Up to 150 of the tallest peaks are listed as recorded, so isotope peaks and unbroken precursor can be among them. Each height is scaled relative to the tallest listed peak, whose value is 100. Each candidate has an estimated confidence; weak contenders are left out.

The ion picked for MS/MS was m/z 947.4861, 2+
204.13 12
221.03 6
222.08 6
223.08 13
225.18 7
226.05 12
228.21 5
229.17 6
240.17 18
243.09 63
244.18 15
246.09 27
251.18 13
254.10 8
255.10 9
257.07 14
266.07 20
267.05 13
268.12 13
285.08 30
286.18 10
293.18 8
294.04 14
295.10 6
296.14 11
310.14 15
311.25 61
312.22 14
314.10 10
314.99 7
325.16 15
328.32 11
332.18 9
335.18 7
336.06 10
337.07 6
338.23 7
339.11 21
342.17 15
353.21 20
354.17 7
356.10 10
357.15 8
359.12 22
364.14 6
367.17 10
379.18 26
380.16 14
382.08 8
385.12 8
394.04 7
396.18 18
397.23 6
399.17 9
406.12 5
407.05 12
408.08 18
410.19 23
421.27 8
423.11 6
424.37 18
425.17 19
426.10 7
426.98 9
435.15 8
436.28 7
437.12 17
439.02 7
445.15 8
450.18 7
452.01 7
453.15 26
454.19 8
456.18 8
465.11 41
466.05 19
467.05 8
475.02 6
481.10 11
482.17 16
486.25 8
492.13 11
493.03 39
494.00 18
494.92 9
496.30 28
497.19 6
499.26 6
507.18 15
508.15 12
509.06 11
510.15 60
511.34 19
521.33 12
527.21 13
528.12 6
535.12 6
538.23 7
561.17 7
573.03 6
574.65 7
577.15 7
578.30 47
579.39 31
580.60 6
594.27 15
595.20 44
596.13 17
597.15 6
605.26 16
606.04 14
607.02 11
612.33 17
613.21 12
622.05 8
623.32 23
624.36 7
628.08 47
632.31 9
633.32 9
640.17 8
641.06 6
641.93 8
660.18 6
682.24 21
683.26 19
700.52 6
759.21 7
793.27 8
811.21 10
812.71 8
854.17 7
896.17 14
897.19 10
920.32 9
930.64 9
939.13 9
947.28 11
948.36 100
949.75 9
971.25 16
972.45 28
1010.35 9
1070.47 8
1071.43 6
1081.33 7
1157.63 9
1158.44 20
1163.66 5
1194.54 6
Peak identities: 246.09 is y2 +AR | 359.12 is y3 +I | 496.30 is y4 +H | 595.20 is y5 +V | 682.24 is y6 +S | 971.25 is y8 +C[Carbamidomethyl]E | 1070.47 is y9 +V | 1157.63 is y10 +S | 628.08 is y11²⁺ +P | 243.09 is b3 +ANG | 356.10 is b4 +L | 527.21 is b6 +NG | 640.17 is b7 +I | 226.05 is b3-NH3 | 339.11 is b4-NH3 | 453.15 is b5-NH3 | 510.15 is b6-NH3 | 623.32 is b7-NH3 | 454.19 is b5-NH3 13C | 497.19 is y4 13C | 511.34 is b6-NH3 13C | 528.12 is b6 13C | 596.13 is y5 13C | 624.36 is b7-NH3 13C | 1071.43 is y9 13C
Peptide matches:
1. ANGLNGIPSVC[Carbamidomethyl]ESVHIAR 99%
Mods: carbamidomethylation on C11 | Calculated monoisotopic mass: 1892.9527 Da | Error: +2.6 ppm | Intensity explained: 25% | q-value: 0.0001 | Source protein: Dihydroorotase (pyrC, P25995) | Protein positions: 198-215

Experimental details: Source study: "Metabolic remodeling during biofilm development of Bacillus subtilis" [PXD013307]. The origin of the sample is Bacillus subtilis subsp. subtilis NCIB 3610 = ATCC 6051 = DSM 10. Proteins were proteolysed with trypsin. Peptide fragmentation: HCD. The fragment scans are low resolution (about ±0.5 m/z).